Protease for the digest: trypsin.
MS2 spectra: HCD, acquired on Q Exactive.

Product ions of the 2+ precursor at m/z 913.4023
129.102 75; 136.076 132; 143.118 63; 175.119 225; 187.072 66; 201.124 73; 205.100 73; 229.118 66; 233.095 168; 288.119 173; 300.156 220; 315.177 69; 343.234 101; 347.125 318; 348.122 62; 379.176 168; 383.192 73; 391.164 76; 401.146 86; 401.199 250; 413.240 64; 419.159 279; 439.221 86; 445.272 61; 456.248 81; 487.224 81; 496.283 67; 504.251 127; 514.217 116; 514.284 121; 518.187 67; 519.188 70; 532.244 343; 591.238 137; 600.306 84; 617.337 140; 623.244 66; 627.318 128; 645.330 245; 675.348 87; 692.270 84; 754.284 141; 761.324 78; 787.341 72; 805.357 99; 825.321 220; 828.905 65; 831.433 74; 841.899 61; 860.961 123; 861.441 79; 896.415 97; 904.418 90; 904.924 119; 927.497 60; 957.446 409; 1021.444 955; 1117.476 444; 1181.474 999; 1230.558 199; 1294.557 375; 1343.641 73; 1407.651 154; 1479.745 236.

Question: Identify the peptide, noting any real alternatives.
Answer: MTGELIC[+57.0215]PVAMEN[+0.9840]GM[+15.9949]R (confidence 98%)

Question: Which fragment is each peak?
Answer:
ion	m/z
y1	175.12
int. GE	187.07
a2	205.10
b2	233.10
int. TGE	288.12
int. GEL	300.16
y3-CH4SO	315.18
y3	379.18
a4	391.16
b4-H2O	401.15
int. GELI	413.24
b4	419.16
a5	504.25
b5	532.24
y10^2+	591.24
y5	623.24
b6-H2O	627.32
b6	645.33
y6	754.28
y7-CH4SO	761.32
b7-H2O	787.34
b7	805.36
y7	825.32
y9-CH4SO	957.45
y9	1021.44
y10-CH4SO	1117.48
y10	1181.47
y11-CH4SO	1230.56
y11	1294.56
y12-CH4SO	1343.64
y12	1407.65

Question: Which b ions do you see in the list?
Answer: b2, b4, b5, b6 and b7.